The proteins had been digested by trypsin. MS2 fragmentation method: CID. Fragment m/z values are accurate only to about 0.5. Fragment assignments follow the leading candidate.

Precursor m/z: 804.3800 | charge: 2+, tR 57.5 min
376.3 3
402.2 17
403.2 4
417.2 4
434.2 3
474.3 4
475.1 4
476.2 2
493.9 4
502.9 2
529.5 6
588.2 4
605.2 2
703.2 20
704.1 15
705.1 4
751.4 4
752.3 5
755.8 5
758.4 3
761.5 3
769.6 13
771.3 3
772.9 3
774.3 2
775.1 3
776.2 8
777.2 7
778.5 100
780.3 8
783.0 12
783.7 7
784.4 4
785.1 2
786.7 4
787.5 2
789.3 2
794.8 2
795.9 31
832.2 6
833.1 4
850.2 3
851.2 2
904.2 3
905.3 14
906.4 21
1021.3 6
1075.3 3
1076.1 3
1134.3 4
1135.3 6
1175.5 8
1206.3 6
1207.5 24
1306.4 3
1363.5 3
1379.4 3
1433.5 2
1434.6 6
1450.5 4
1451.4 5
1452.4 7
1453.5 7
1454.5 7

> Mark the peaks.
b5+ (703.2); b2+ (402.2); y9+ (905.3); y8+ (776.2); y12+ (1206.3); b6+ (832.2); b4+ (588.2); b2+ iso1 (403.2); b6+ iso1 (833.1); y4+ (434.2); b9+ (1075.3); b13+ (1433.5)

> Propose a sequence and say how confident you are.
#1 [TMT6plex]-GDGEDEATAVMGAR [99%]

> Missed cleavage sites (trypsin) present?
There are none.

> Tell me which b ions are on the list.
b2, b4, b5, b6, b9 and b13.

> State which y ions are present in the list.
y4, y8, y9 and y12.